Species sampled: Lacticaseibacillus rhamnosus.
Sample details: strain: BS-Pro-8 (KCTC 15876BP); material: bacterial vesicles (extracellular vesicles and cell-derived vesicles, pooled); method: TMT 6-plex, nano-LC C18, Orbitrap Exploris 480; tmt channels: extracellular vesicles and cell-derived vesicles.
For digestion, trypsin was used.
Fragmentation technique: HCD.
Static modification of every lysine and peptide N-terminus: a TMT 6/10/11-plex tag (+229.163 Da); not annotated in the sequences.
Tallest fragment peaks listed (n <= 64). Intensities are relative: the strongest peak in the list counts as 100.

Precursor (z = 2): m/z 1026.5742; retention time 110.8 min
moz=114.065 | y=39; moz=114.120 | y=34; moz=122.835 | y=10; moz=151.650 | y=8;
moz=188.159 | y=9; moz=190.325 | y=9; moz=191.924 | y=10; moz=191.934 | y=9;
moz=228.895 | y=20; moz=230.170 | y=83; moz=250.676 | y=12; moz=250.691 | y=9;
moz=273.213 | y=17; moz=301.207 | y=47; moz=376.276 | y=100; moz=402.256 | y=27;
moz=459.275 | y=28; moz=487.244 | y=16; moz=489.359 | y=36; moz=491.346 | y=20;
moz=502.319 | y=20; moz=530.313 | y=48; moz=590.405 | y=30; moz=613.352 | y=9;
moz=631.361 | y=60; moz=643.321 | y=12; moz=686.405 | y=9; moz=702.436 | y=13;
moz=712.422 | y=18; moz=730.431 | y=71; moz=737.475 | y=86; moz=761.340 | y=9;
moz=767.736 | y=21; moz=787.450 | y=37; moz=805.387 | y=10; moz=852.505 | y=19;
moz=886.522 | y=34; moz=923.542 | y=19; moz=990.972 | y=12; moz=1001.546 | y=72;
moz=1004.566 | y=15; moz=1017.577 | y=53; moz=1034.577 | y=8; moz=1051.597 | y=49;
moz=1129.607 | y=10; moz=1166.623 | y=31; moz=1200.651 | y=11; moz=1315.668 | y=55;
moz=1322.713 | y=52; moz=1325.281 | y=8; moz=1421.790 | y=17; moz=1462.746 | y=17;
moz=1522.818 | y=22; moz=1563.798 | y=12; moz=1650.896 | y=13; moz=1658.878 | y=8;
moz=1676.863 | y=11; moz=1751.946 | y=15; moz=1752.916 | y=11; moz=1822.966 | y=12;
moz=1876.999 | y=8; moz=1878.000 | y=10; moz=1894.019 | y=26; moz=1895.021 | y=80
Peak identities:
y1 +K 376.276
y2 +I 489.359
y3 +T 590.405
y4 +F 737.475
y5 +D 852.505
y6 +A 923.542
y7 +Q 1051.597
y8 +D 1166.623
y10 +GV 1322.713
y11 +V 1421.790
y12 +T 1522.818
y14 +GA 1650.896
y15 +T 1751.946
b1 +A 301.207
b2 +T 402.256
b3 +G 459.275
b4 +A 530.313
b5 +T 631.361
b6 +V 730.431
b7 +G 787.450
b8 +V 886.522
b9 +D 1001.546
b10 +Q 1129.607
b11 +A 1200.651
b12 +D 1315.668
b13 +F 1462.746
b14 +T 1563.798
b15 +I 1676.863
y7-NH3 1034.577
b5-H2O 613.352
b6-H2O 712.422
b15-H2O 1658.878
a1 273.213
a4 502.319
a6 702.436
precursor-H2O++ 1017.577
cleaved tag 230.170
Sequence: ATGATVGVDQADFTIK 99%
Molecular formula: C85[13C]8H152N20[15N]2O29
Monoisotopic mass: 2051.1305 Da
Mass error: +1.6 ppm
Cleavages seen: 15 of 15
Measured neutral mass: 2051.134 Da